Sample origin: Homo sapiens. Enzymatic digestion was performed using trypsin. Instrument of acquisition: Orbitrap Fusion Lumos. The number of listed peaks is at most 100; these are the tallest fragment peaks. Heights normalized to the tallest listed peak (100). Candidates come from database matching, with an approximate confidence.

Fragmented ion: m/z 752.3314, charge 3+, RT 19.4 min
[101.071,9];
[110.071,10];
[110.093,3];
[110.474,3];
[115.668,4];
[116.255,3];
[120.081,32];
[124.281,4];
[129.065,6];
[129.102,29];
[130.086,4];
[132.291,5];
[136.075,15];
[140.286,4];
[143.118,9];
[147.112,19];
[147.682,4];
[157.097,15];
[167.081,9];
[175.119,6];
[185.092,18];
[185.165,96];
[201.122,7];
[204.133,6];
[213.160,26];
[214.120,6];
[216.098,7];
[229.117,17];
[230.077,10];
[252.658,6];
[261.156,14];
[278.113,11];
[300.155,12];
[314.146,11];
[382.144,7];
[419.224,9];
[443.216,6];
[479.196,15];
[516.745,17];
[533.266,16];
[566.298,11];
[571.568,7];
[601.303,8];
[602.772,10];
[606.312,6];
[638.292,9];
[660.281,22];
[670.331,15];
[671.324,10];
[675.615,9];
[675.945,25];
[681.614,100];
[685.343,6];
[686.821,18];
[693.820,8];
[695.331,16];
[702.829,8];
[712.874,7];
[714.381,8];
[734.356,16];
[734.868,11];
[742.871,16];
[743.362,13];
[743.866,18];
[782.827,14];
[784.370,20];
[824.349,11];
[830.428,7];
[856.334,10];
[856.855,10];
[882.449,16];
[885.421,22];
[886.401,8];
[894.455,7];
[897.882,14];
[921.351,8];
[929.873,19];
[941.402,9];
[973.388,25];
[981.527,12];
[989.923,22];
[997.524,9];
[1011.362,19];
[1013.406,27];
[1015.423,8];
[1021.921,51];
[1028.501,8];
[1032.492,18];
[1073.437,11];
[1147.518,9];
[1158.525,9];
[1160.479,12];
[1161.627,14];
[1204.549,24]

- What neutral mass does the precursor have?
  2253.972 Da, from (m/z − 1.00728) × 3.

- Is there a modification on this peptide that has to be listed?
  Yes. Mods: oxidation on M6, carbamidomethylation on C7 and deamidation on Q8.

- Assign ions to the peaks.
  y1 (147.112); y2 (204.133); y3 (261.156); y5 (419.224); y6 (533.266); y7 (670.331); y8 (784.370); y9 (885.421); y9++ (443.216); y10 (1032.492); y10++ (516.745); y11 (1147.518); y12 (1204.549); y12++ (602.772); y13++ (638.292); y15++ (782.827); y16++ (856.334); y17++ (929.873); y18++ (973.388); y19++ (1021.921); y19+++ (681.614); b2 (213.160); y1-H2O (129.102); y1-NH3 (130.086); y16-CH4SO++ (824.349); y17-CH4SO++ (897.882); y17-NH3++ (921.351); y18-CH4SO++ (941.402); y19-CH4SO++ (989.923); y19-NH3++ (1013.406); a2 (185.165); int. AG-CO (101.071); int. AG (129.065); int. PS-CO (157.097); int. PS-H2O (167.081); int. PS (185.092); int. TN (216.098); int. SFM(ox) (382.144); int. PSFM(ox) (479.196); Imm-H (110.071); Imm-F (120.081)

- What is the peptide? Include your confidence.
  1) VIPSFM(ox)C(cam)Q(deam)AGDFTNHNGTGGK - secure